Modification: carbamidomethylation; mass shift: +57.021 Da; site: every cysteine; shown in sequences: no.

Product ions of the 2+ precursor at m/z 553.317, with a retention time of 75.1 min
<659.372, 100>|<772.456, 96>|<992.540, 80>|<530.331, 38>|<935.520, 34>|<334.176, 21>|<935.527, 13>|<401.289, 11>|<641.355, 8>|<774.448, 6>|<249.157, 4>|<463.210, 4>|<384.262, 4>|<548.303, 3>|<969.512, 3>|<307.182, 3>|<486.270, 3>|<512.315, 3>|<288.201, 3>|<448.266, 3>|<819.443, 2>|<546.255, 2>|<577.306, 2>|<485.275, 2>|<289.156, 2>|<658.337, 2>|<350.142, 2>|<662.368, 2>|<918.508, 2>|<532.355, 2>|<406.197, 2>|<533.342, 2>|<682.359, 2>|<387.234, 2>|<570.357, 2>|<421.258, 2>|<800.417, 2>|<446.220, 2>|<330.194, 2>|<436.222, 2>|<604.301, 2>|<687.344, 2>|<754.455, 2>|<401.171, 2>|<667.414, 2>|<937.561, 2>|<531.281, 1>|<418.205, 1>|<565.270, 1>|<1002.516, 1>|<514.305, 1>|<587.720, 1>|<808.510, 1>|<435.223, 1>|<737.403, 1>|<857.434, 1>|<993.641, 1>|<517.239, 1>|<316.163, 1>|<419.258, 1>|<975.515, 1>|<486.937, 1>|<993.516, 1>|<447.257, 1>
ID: YGLLLEELR, probability 50%; else YGLLELELR, probability 30%
Precursor neutral mass: 1104.619 Da
What each peak is under the best match:
288.201 → y2
316.163 → b3-H2O
330.194 → y5²⁺
334.176 → b3
447.257 → b4
641.355 → y5-H2O
659.372 → y5
754.455 → y6-H2O
772.456 → y6
800.417 → b7-H2O

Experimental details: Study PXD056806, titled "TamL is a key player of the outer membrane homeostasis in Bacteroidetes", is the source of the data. The material is from Flavobacterium johnsoniae. Recorded for this sample: medium: CYE medium. The proteins were cleaved with trypsin. MS instrument: timsTOF Pro.